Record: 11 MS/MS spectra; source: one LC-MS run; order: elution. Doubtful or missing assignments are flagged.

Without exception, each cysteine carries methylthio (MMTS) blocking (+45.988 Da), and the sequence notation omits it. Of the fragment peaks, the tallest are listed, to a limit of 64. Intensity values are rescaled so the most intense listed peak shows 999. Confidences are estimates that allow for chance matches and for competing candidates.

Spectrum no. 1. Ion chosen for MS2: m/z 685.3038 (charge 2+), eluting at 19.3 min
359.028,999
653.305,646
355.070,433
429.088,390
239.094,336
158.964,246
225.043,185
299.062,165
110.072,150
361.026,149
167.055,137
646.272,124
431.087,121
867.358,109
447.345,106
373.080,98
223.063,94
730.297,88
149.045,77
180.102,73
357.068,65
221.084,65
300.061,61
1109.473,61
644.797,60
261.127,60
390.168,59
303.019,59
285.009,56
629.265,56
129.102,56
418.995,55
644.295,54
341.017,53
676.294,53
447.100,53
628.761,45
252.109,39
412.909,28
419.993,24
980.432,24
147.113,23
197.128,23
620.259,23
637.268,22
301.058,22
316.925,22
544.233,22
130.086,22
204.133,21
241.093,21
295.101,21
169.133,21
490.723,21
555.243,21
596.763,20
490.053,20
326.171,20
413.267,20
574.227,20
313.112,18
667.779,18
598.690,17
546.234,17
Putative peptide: LM[Oxidation]ELHGEGSSSGK and a sodium ion in place of a proton (+21.982 Da), position not fixed by the fragments
Estimated probability: 40%
Assigned peaks: 147.113 (y1+), 204.133 (y2+), 730.297 (y8+), 867.358 (y9+), 980.432 (y10+), 490.723 (y10++), 1109.473 (y11+), 555.243 (y11++), 628.761 (y12++), 261.127 (b2+), 390.168 (b3+), 129.102 (y1-H2O+), 130.086 (y1-NH3+), 546.234 (y11-H2O++), 596.763 (y12-CH4SO++), 197.128 (b2-CH4SO+), 326.171 (b3-CH4SO+), 653.305 (p-CH4SO++), 676.294 (p-H2O++), 110.072 (imm. H), 629.265 (y12++ isotope)

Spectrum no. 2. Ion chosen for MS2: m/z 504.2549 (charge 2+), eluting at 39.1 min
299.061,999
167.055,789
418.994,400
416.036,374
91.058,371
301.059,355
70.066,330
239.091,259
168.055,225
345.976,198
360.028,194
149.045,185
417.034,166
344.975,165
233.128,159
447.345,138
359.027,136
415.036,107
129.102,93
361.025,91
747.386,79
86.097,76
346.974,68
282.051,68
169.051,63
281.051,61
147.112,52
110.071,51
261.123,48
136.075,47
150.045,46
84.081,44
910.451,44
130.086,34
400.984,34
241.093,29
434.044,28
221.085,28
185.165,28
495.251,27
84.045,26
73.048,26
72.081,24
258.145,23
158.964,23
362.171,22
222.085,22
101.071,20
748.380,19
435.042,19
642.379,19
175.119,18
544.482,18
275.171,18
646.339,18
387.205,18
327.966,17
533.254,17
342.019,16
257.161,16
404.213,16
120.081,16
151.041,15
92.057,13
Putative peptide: PYTLEEQK
Estimated probability: 90%
Assigned peaks: 147.112 (y1+), 275.171 (y2+), 404.213 (y3+), 533.254 (y4+), 646.339 (y5+), 747.386 (y6+), 910.451 (y7+), 261.123 (b2+), 362.171 (b3+), 129.102 (y1-H2O+), 130.086 (y1-NH3+), 257.161 (y2-H2O+), 258.145 (y2-NH3+), 233.128 (a2+), 495.251 (p-H2O++), 70.066 (imm. P), 84.045 (imm. E-H2O), 84.081 (imm. K-NH3), 86.097 (imm. L/I), 101.071 (imm. Q), 136.075 (imm. Y)

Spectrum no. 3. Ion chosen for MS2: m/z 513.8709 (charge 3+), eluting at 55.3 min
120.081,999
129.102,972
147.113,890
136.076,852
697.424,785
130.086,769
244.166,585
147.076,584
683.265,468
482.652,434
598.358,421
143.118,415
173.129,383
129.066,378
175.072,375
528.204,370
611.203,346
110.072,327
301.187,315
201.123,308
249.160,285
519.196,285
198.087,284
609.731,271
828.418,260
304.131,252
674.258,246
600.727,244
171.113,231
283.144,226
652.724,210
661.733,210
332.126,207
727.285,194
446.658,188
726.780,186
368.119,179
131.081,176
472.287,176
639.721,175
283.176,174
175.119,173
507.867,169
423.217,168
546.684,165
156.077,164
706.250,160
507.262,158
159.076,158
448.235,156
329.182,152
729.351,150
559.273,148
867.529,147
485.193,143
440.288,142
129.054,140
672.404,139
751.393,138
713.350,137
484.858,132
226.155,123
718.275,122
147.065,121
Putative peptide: SSFYPDGGDQETAK with a potassium ion in place of a proton (+37.956 Da); the site is not settled
Estimated probability: 40%
Assigned peaks: 147.113 (y1+), 448.235 (y4+), 528.204 (y10++), 609.731 (y11++), 683.265 (y12++), 726.780 (y13++), 484.858 (y13+++), 175.072 (b2+), 485.193 (b4+), 129.102 (y1-H2O+), 130.086 (y1-NH3+), 201.123 (y2-NH3+), 301.187 (y3-H2O+), 559.273 (y5-NH3+), 519.196 (y10-H2O++), 600.727 (y11-H2O++), 674.258 (y12-H2O++), 718.275 (y13-NH3++), 304.131 (b3-H2O+), 147.076 (a2+), 507.867 (p-H2O+++), 120.081 (imm. F), 136.076 (imm. Y), 727.285 (y13++ isotope)

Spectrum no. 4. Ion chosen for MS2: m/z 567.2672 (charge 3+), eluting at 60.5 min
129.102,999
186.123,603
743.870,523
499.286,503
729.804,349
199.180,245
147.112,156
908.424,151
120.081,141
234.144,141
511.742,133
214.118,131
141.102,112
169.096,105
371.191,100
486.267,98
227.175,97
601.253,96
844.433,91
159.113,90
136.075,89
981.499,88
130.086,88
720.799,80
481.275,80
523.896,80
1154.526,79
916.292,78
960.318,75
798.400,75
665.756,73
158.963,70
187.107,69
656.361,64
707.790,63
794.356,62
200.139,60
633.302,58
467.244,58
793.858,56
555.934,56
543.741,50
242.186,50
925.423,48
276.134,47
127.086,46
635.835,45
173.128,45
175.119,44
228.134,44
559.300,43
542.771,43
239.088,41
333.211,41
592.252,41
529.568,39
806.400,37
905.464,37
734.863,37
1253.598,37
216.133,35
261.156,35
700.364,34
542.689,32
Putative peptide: LKGEATVSFDDPPSAK and a calcium ion in place of two protons (+37.947 Da), position not fixed by the fragments
Estimated probability: 40%
Assigned peaks: 147.112 (y1+), 729.804 (y14++), 793.858 (y15++), 529.568 (y15+++), 242.186 (b2+), 499.286 (b5+), 543.741 (b10++), 601.253 (b11++), 129.102 (y1-H2O+), 130.086 (y1-NH3+), 200.139 (y2-H2O+), 720.799 (y14-H2O++), 141.102 (b3-H2O++), 481.275 (b5-H2O+), 592.252 (b11-H2O++), 120.081 (imm. F), 794.356 (y15++ isotope)

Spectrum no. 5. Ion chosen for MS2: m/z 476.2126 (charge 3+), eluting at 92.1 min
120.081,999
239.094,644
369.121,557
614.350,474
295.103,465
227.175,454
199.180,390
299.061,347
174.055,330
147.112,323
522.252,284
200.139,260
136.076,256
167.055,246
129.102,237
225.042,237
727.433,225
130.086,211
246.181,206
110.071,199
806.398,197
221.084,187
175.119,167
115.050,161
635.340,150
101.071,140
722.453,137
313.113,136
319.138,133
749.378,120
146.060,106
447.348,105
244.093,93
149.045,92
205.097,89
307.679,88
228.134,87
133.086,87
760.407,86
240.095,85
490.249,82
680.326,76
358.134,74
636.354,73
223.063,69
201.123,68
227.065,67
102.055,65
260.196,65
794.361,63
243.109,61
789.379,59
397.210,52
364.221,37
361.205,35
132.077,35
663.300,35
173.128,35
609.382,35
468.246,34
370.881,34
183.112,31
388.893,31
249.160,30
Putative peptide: GGQDQFNW[Trp->Kynurenin]EDVK
Estimated probability: 90%
Assigned peaks: 147.112 (y1+), 246.181 (y2+), 361.205 (y3+), 490.249 (y4+), 680.326 (y5+), 794.361 (y6+), 115.050 (b2+), 243.109 (b3+), 358.134 (b4+), 129.102 (y1-H2O+), 130.086 (y1-NH3+), 663.300 (y5-NH3+), 101.071 (imm. Q), 102.055 (imm. E), 120.081 (imm. F)

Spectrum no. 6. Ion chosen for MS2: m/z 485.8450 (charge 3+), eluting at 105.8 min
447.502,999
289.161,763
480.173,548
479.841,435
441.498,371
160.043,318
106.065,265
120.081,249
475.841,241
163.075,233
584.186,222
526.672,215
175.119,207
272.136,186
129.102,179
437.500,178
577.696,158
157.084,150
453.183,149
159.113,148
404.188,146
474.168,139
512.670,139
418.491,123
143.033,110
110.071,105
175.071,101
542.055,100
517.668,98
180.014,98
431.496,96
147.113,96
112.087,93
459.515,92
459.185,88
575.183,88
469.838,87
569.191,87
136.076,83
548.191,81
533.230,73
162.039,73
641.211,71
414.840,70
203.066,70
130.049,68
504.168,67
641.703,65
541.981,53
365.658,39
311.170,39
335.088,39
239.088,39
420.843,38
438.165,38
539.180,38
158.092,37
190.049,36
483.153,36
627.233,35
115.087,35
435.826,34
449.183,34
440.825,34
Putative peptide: DSVFLSCSEDNR with a calcium ion in place of two protons (+37.947 Da); the site is not settled
Estimated probability: 90%
Assigned peaks: 175.119 (y1+), 289.161 (y2+), 404.188 (y3+), 504.168 (y8++), 577.696 (y9++), 627.233 (y10++), 418.491 (y10+++), 447.502 (y11+++), 203.066 (b2+), 158.092 (y1-NH3+), 272.136 (y2-NH3+), 569.191 (y9-NH3++), 175.071 (a2+), 479.841 (p-H2O+++), 480.173 (p-NH3+++), 112.087 (imm. R-NH3), 120.081 (imm. F)

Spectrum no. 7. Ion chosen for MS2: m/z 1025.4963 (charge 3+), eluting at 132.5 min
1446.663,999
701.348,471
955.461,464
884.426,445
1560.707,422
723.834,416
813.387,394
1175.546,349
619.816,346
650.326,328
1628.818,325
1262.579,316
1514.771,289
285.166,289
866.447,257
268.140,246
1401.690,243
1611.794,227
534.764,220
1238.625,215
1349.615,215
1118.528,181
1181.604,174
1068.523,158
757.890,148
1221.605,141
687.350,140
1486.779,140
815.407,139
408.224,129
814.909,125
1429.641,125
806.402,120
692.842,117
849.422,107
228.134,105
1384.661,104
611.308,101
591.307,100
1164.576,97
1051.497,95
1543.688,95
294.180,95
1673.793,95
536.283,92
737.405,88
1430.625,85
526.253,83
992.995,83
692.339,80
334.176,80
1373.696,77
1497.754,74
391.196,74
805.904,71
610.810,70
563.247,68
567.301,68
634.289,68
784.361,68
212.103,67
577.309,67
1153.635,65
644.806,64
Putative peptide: no peptide assigned

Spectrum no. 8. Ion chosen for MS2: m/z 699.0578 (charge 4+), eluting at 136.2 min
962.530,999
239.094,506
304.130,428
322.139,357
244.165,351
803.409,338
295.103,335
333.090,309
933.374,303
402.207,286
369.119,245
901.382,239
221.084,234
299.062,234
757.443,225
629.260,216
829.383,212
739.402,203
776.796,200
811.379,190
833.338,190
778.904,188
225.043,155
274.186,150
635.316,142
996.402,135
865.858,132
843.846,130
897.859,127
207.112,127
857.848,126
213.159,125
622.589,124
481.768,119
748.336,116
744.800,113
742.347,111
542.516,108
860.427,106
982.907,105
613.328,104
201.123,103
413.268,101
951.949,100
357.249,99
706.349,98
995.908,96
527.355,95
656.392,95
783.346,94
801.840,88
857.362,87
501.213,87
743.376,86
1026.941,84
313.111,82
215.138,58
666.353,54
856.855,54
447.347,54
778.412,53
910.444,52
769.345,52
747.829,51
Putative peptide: no reliable match

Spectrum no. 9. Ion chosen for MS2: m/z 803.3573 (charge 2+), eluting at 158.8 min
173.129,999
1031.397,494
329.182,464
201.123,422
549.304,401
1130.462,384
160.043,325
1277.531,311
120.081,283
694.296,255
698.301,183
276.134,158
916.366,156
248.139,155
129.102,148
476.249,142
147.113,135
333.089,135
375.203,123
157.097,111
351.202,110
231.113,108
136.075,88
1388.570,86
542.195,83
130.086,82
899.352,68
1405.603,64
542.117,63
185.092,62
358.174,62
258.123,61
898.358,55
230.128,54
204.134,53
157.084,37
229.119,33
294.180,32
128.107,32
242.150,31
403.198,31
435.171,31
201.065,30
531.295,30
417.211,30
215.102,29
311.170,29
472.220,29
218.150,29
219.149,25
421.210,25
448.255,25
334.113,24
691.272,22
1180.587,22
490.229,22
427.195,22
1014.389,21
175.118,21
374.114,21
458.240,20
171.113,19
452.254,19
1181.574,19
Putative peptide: SIQFVDW[Dioxidation]CPTGFK
Estimated probability: 90%
Assigned peaks: 147.113 (y1+), 294.180 (y2+), 351.202 (y3+), 452.254 (y4+), 549.304 (y5+), 698.301 (y6+), 916.366 (y7+), 1031.397 (y8+), 1130.462 (y9+), 1277.531 (y10+), 1405.603 (y11+), 201.123 (b2+), 329.182 (b3+), 476.249 (b4+), 129.102 (y1-H2O+), 130.086 (y1-NH3+), 531.295 (y5-H2O+), 898.358 (y7-H2O+), 1388.570 (y11-NH3+), 694.296 (y11-H2O++), 311.170 (b3-H2O+), 458.240 (b4-H2O+), 173.129 (a2+), 448.255 (a4+), 215.102 (internal VD), 242.150 (internal IQ), 248.139 (internal QF-CO), 276.134 (internal QF), 375.203 (internal QFV), 403.198 (internal PTGF), 490.229 (internal QFVD), 120.081 (imm. F)

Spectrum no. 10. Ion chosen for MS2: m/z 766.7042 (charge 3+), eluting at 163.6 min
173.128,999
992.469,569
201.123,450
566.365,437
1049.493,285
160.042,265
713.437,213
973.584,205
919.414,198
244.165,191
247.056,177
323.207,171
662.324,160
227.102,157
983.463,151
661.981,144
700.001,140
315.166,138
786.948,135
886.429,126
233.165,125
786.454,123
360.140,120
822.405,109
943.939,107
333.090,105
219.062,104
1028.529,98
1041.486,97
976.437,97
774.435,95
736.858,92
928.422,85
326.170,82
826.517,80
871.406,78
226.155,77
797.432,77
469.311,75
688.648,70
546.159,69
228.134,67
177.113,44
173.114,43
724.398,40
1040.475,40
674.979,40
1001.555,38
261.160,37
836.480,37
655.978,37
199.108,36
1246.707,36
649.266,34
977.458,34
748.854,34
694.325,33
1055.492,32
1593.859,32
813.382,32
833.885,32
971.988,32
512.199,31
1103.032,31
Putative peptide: unknown

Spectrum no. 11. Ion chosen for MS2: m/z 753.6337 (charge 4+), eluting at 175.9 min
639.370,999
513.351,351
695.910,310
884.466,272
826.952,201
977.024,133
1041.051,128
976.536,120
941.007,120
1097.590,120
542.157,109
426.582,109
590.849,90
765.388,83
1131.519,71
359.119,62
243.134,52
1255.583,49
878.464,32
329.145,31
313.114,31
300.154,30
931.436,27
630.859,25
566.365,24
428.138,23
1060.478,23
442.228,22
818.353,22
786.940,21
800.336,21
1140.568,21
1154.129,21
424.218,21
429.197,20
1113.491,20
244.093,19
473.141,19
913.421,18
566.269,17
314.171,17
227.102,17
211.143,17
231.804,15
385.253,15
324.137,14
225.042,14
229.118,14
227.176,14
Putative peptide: DGN[Deamidated]ASGTTLLEALDCILPPTRPTDKPLR
Estimated probability: 85%
Assigned peaks: 385.253 (y3+), 513.351 (y4+), 590.849 (y10++), 639.370 (y11++), 426.582 (y11+++), 695.910 (y12++), 826.952 (y14++), 884.466 (y15++), 941.007 (y16++), 1041.051 (y18++), 1097.590 (y19++), 1154.129 (y20++), 359.119 (b4+), 818.353 (b9+), 931.436 (b10+), 1060.478 (b11+), 1131.519 (b12+), 630.859 (y11-NH3++), 428.138 (b5-H2O+), 800.336 (b9-H2O+), 913.421 (b10-H2O+), 211.143 (internal LP), 227.176 (internal LL), 229.118 (internal LD), 243.134 (internal LE), 244.093 (internal GN[Deamidated]A), 300.154 (internal ALD), 314.171 (internal LEA), 429.197 (internal EALD), 442.228 (internal PTDK)

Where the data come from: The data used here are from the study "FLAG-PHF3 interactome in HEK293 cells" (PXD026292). Species sampled: Homo sapiens. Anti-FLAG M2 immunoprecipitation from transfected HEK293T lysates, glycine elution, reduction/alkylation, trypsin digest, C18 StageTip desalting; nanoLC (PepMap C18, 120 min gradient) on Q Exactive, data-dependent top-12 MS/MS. The sample: strain: HEK293T; material: cells (anti-FLAG immunoprecipitate); time: 48 h after transfection; extract: glycine eluate, trypsin digest. enzyme=trypsin. These are HCD spectra acquired on Q Exactive.